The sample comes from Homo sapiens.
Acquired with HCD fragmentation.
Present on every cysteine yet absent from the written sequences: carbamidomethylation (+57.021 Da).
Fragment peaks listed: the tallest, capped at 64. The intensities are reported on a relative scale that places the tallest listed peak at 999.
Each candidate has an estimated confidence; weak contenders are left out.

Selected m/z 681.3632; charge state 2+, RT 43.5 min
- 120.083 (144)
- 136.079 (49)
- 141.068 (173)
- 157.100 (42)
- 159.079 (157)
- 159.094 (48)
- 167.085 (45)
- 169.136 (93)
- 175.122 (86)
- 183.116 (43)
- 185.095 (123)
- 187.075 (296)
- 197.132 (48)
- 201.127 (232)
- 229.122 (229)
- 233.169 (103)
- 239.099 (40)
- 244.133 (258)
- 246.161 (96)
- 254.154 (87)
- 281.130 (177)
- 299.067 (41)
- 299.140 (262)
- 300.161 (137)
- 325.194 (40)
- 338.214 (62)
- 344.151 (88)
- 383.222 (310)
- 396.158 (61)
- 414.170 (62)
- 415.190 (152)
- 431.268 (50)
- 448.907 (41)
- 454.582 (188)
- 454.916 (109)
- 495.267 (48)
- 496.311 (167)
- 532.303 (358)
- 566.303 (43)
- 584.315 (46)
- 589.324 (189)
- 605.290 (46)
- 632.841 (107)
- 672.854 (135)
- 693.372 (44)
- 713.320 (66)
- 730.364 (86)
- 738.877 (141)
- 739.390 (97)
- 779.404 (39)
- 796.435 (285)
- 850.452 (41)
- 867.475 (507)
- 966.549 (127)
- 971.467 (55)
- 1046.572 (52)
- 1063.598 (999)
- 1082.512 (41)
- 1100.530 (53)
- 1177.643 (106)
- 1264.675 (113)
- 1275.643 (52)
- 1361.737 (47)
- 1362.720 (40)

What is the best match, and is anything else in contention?
PSNPVANWIHAR
ID confidence: confident, 99%

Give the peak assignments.
157.100 (a2), 159.094 (imm. W), 167.085 (b2-H2O), 169.136 (int. PV-CO), 175.122 (y1), 185.095 (b2), 197.132 (int. PV), 246.161 (y2), 281.130 (b3-H2O), 299.140 (b3), 383.222 (y3), 495.267 (b5), 496.311 (y4), 532.303 (y9(2+)), 566.303 (b6), 589.324 (y10(2+)), 632.841 (y11(2+)), 672.854 (p-NH3(2+)), 779.404 (y6-NH3), 796.435 (y6), 850.452 (y7-NH3), 867.475 (y7), 966.549 (y8), 1046.572 (y9-NH3), 1063.598 (y9), 1177.643 (y10), 1264.675 (y11), 1361.737 (p)